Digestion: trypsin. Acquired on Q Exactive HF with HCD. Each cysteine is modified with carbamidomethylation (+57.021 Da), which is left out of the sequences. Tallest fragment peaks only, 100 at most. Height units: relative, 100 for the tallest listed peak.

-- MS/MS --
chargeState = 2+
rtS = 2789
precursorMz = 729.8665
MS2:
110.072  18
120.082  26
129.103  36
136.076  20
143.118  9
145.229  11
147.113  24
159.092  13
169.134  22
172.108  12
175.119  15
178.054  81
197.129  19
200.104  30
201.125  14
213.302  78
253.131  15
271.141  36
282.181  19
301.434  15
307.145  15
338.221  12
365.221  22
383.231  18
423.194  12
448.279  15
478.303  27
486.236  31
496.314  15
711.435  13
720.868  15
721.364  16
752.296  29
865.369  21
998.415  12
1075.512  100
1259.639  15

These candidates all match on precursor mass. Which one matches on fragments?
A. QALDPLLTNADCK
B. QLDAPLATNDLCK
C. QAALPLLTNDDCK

QAALPLLTNDDCK, listed as C.

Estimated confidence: very strong, 99%
Matched peaks: 129.103 [y1-H2O] | 147.113 [y1] | 172.108 [a2] | 200.104 [b2] | 253.131 [b3-H2O] | 271.141 [b3] | 282.181 [ALP internal] | 307.145 [y2] | 720.868 [precursor-H2O^2+] | 721.364 [precursor-H2O^2+ isotope] | 752.296 [y6] | 865.369 [y7] | 1075.512 [y9] | 1259.639 [y11]